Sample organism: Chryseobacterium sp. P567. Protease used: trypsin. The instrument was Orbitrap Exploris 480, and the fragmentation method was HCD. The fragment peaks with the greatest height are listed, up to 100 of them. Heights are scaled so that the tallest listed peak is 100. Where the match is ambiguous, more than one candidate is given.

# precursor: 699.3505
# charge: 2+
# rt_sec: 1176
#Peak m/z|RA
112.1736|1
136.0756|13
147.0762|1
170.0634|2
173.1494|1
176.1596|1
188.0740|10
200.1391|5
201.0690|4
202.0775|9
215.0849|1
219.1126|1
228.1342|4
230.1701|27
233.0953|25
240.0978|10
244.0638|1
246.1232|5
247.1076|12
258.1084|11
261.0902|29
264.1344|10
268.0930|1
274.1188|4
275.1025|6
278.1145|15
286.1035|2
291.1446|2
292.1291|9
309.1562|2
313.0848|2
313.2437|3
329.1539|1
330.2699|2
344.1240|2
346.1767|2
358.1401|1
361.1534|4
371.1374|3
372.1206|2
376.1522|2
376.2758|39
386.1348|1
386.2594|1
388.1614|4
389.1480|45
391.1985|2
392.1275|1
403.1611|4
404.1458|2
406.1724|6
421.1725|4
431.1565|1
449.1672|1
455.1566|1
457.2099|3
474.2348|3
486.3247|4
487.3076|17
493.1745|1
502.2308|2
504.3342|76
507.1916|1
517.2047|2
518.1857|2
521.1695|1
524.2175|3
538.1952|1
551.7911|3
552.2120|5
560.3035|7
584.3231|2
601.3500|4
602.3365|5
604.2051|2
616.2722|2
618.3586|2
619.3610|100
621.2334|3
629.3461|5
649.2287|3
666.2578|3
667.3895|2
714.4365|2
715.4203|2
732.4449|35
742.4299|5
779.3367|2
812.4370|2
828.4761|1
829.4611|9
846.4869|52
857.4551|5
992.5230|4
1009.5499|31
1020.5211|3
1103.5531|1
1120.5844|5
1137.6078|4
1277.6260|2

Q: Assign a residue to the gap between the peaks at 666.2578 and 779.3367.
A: The separation is 113.0789, consistent with leucine or isoleucine (L/I) at residue mass 113.0841.

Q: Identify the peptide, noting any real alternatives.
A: MEQYNIDQK(+229.16)
Probability correct: 0.99

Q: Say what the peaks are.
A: 136.08 is imm. Y, 200.14 is int. NI-CO, 228.13 is int. NI, 230.17 is cleaved tag, 233.10 is a2, 240.10 is int. EQ-H2O, 258.11 is int. EQ, 261.09 is b2, 264.13 is int. QY-CO, 278.11 is int. YN, 292.13 is int. QY, 361.15 is a3, 371.14 is b3-H2O, 372.12 is b3-NH3, 376.28 is y1, 389.15 is b3, 391.20 is int. YNI, 403.16 is int. EQY-H2O, 406.17 is int. QYN, 421.17 is int. EQY, 486.32 is y2-H2O, 487.31 is y2-NH3, 504.33 is y2, 524.22 is a4, 552.21 is b4, 560.30 is y7-H2O++, 601.35 is y3-H2O, 602.34 is y3-NH3, 619.36 is y3, 649.23 is b5-NH3, 666.26 is b5, 714.44 is y4-H2O, 715.42 is y4-NH3, 732.44 is y4, 779.34 is b6, 828.48 is y5-H2O, 829.46 is y5-NH3, 846.49 is y5, 992.52 is y6-NH3, 1009.55 is y6, 1120.58 is y7-NH3, 1137.61 is y7

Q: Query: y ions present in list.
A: y1, y2, y3, y4, y5, y6 and y7.

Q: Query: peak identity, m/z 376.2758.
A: m/z 376.2758 corresponds to y1, i.e. the last residue (K), charge 1+.